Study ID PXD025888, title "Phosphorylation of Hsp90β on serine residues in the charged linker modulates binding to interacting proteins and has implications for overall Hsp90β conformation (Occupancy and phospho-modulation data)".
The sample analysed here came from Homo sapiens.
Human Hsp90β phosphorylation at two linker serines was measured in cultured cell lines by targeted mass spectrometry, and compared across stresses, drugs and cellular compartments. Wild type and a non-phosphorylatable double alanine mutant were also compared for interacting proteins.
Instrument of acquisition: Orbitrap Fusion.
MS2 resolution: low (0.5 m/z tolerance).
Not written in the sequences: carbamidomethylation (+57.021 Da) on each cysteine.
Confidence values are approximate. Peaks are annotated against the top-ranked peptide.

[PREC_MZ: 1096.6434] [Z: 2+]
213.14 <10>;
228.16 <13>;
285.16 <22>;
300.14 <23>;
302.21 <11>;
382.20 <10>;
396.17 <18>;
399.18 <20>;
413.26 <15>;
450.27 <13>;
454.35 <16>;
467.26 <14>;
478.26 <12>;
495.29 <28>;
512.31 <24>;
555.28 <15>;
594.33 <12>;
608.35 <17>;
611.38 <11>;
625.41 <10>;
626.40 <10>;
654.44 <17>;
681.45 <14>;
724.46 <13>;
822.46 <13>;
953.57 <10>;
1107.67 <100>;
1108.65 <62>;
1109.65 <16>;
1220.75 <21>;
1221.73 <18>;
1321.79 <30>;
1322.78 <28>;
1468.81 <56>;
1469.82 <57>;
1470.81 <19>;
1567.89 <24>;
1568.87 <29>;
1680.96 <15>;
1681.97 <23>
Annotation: 454.35 [y4] | 681.45 [y6] | 1107.67 [y10] | 1220.75 [y11] | 1321.79 [y12] | 1468.81 [y13] | 1567.89 [y14] | 1680.96 [y15] | 228.16 [b2] | 285.16 [b3] | 413.26 [b4] | 512.31 [b5] | 625.41 [b6] | 724.46 [b7] | 396.17 [b4-NH3] | 495.29 [b5-NH3] | 608.35 [b6-NH3] | 1108.65 [y10 isotope] | 1221.73 [y11 isotope] | 1322.78 [y12 isotope] | 1469.82 [y13 isotope] | 1568.87 [y14 isotope]
Putative peptide: LNGQVLVFTLPLTDQVSVIK(+8)
Confidence: firm
Monoisotopic mass: 2191.2708 Da
Bond coverage: 11 of 19
Protein's organism: Homo sapiens
Neutral mass: 2191.272 Da
Residues whose order the peaks leave open: L1-N2, P11-D14, Q15-V16, S17-K20